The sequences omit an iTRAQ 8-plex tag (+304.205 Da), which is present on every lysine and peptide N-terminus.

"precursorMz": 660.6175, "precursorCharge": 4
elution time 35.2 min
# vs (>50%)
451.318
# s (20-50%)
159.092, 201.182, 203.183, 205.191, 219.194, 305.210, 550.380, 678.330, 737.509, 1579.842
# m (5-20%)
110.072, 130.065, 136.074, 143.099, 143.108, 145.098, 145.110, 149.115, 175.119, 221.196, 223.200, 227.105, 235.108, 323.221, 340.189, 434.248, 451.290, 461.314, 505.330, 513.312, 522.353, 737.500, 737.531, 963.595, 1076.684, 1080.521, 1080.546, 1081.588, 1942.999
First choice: KPELWSDDFTDFVK
Posterior probability: 99%
Chemical formula: C102[13C]21H187N26[15N]3O34 | Calculated monoisotopic mass: 2638.4411 Da | Intensity explained: 36% | Bonds covered: 7 of 13 | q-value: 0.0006 | From protein: non-specific serine/threonine protein kinase (STK3, A0ABI7XWL1) | Taxon: Felis catus | Observed mass: 2638.441 Da
Assigned peaks: W immonium (159.092); tag ion (305.210); y1+ (451.318); y2+ (550.380); b1+ (737.509); b3+ (963.595); b4+ (1076.684); b8+ (1579.842); b11+ (1942.999)

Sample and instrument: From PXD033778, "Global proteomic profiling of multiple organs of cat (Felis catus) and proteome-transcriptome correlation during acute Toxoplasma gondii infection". Sample species: Felis catus. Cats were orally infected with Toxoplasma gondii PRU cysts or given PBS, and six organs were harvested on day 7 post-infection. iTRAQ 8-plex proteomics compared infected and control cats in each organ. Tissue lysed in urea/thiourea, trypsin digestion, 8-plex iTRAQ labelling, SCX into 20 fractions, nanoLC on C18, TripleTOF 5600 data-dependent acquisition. Recorded for this sample: time: 7 days post-infection. Digestion protease: trypsin. Which instrument? TripleTOF 5600.